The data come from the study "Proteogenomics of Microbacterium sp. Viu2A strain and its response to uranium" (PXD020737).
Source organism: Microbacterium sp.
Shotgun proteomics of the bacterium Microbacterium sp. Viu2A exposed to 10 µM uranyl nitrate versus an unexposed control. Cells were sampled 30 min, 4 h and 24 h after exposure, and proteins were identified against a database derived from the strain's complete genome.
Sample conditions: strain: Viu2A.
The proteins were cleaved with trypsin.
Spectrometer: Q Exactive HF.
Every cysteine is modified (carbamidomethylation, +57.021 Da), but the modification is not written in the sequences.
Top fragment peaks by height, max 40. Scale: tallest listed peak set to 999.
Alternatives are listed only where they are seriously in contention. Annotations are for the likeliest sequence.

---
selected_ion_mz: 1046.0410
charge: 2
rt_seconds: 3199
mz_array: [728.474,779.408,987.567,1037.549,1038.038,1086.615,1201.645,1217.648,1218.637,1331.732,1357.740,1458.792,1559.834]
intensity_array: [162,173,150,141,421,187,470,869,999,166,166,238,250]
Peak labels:
| m/z | ion |
|---|---|
| 779.408 | y7 |
| 1217.648 | y11 |
| 1458.792 | y13 |
Top candidate: IGANYNQLPVNQPHAAEVR
Confidence: tentative, 60%
Not ruled out: anything else (tentative, 40%)